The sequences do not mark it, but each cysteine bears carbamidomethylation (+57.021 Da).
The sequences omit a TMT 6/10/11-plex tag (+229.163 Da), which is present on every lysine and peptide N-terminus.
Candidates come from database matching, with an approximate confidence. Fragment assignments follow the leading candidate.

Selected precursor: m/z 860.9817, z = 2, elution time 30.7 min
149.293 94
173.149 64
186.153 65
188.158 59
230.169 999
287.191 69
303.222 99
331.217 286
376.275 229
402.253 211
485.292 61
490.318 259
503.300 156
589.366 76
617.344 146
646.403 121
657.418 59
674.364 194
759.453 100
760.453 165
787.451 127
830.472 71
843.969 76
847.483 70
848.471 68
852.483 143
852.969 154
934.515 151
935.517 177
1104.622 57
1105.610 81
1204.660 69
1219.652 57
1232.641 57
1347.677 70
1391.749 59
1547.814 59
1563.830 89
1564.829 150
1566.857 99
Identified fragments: {"376.275": "y1 +K", "490.318": "y2 +N", "646.403": "y4 +GV", "760.453": "y5 +N", "847.483": "y6 +S", "934.515": "y7 +S", "1104.622": "y9 +GI", "331.217": "b1 +T", "402.253": "b2 +A", "503.300": "b3 +T", "617.344": "b4 +N", "674.364": "b5 +G", "787.451": "b6 +I", "485.292": "b3-H2O", "303.222": "a1", "759.453": "a6", "230.169": "intact tag", "935.517": "y7 isotope"}
Likeliest peptide: TATNGISSNGVNK (99%)
PTMs: only the fixed ones | Elemental formula: C66[13C]8H127N19[15N]2O25 | Share of listed intensity explained: 67% | Cleavages seen: 11 of 12 | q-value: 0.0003 | Neutral mass: 1719.949 Da | Residues whose order the peaks leave open: G10-V11

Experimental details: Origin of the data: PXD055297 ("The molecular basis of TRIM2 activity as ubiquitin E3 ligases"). The study covers Homo sapiens and Mus musculus. Enzyme used for proteolysis: trypsin. Fragmentation type: HCD.